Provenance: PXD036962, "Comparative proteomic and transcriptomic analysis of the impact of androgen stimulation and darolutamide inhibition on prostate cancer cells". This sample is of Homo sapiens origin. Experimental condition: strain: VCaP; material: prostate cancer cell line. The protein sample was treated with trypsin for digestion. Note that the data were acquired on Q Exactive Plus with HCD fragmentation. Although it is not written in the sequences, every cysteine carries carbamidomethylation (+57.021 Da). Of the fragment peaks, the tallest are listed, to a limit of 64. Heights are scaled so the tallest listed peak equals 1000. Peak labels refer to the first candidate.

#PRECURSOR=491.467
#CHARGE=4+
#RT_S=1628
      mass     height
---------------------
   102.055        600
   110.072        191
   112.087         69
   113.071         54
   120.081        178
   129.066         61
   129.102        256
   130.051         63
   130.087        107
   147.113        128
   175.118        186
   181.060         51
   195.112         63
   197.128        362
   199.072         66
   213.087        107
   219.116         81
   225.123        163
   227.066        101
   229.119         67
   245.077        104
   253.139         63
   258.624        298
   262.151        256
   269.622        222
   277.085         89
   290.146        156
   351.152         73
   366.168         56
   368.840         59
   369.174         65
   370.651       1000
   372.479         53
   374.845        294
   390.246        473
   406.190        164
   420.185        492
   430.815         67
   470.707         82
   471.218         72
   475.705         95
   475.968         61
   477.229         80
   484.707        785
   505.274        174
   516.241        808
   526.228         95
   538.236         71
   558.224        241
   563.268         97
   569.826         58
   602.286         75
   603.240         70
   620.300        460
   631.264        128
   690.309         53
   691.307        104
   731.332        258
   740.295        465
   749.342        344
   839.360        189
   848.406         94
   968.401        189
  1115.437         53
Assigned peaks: y1 +K at 147.113, y3 +SR at 390.246, y4 +D at 505.274, y4^2+ at 253.139, y5 +D at 620.300, y6 +E at 749.342, y7 +V at 848.406, b4 at 538.236, b4^2+ at 269.622, b6 +SD at 740.295, b6^2+ at 370.651, b7 +V at 839.360, b7^2+ at 420.185, b8 +E at 968.401, b8^2+ at 484.707, b9 +M(+15.99) at 1115.437, b9^2+ at 558.224, y1-H2O at 129.102, y1-NH3 at 130.087, y5-H2O at 602.286, y6-H2O at 731.332, y6-H2O^2+ at 366.168, b8-H2O^2+ at 475.705, ED-H2O internal at 227.066, VE internal at 229.119, ED internal at 245.077, EM(+15.99) internal at 277.085, imm(E) at 102.055, imm(H) at 110.072, imm(R-NH3) at 112.087
Top hit: HREDSDVEM(+15.99)VEDDSRK (99%)
Modifications: oxidation on M9
Molecular formula: C76H123N25O34S
Calculated monoisotopic mass: 1961.8385 Da
Explained intensity: 62%
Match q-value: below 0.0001
Protein match: DNA mismatch repair protein Mlh1 (MLH1, P40692)
Location: 473-488
Order not shown by the fragments: H1-D4, S5-D6, S14-R15